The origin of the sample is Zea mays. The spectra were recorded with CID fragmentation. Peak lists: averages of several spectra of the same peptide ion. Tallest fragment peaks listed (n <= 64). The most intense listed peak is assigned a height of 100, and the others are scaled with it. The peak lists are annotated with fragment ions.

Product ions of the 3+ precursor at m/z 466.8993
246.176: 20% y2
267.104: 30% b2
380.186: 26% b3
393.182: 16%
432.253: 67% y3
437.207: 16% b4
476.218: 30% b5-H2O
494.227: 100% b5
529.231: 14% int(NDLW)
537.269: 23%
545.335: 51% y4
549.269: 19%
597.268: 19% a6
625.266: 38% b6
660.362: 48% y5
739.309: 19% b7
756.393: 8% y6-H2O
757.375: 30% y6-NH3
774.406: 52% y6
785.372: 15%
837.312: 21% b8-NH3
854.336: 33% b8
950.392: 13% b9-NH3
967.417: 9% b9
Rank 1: EHLGGMNDLWVK, 0.98
Molecular formula: C62H95N17O18S; Monoisotopic mass: 1397.6762 Da; Matched intensity: 90%; Cleavages seen: 9 of 11